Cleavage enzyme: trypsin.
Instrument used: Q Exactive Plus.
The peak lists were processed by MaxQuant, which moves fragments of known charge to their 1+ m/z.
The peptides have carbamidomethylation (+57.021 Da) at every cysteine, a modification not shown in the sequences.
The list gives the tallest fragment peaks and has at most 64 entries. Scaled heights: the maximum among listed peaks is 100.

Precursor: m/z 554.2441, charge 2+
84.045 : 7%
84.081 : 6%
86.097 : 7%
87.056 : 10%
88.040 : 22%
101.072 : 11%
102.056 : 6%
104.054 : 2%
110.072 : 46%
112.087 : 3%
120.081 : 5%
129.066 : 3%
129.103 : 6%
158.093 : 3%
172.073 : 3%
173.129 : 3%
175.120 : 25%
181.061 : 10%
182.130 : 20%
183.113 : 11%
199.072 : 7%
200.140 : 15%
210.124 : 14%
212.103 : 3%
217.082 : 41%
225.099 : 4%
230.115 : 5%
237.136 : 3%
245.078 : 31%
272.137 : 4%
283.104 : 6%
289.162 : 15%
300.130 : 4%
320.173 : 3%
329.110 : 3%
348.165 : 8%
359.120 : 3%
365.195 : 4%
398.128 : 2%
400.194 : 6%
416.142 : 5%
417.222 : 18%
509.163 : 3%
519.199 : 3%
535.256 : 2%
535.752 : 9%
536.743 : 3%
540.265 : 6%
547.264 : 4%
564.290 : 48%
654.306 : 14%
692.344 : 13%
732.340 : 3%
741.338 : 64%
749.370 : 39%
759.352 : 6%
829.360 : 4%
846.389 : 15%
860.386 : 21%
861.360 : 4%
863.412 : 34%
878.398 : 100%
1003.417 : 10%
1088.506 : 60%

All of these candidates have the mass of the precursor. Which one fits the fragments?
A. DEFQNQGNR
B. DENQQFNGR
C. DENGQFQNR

Answer: C, DENGQFQNR.

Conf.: very high, 99%
Peaks accounted for:
  84.045 imm(E-H2O)
  87.056 imm(N)
  88.040 a1
  101.072 imm(Q)
  102.056 imm(E)
  112.087 imm(R-NH3)
  120.081 imm(F)
  158.093 y1-NH3
  175.120 y1
  217.082 a2
  245.078 b2
  272.137 y2-NH3
  289.162 y2
  300.130 internal-NGQ
  359.120 b3
  398.128 b4-H2O
  400.194 y3-NH3
  416.142 b4
  417.222 y3
  547.264 y4-NH3
  564.290 y4
  692.344 y5
  732.340 y6-NH3
  749.370 y6
  846.389 y7-NH3
  863.412 y7